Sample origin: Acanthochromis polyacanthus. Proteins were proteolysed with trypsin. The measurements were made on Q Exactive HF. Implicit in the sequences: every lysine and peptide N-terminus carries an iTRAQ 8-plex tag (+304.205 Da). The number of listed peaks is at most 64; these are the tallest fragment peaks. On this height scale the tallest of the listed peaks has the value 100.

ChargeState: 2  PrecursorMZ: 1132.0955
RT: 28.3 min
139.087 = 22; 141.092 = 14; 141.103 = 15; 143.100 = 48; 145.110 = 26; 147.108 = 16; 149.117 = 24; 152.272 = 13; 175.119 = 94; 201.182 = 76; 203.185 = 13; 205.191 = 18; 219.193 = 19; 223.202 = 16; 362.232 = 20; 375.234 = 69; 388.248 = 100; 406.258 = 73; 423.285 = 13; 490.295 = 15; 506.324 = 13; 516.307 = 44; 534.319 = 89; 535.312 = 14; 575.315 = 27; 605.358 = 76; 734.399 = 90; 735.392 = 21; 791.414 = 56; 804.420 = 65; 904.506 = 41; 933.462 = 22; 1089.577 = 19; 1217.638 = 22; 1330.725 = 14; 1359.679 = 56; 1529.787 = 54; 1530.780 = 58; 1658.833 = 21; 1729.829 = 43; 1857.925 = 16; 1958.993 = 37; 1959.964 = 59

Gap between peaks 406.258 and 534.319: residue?
For a gap of 128.061, the match is glutamine (Q), with residue mass 128.059.

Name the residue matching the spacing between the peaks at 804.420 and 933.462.
Measured gap 129.042 versus residue mass 129.043: a match to glutamate (E).

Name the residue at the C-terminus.
R (arginine).

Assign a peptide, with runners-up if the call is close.
TQAEGLGQQLETQAESIR - 99%

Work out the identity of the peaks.
175.119 y(1)
734.399 b(4)
534.319 b(2)
605.358 b(3)
406.258 b(1)
375.234 y(3)
804.420 y(7)
1530.780 y(14) iso1
1359.679 y(12)
791.414 b(5)
1529.787 y(14)
516.307 b(2)-H2O
904.506 b(6)
575.315 y(5)
1217.638 b(9)
933.462 y(8)
1658.833 y(15)
1089.577 b(8)
1857.925 y(17)
1330.725 b(10)
506.324 a(2)

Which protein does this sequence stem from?
Apolipoprotein Eb (A0A3Q1F5C2), residues 206 to 223.

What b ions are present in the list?
b1, b2, b3, b4, b5, b6, b8, b9 and b10.

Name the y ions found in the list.
y1, y3, y5, y7, y8, y12, y14, y15 and y17.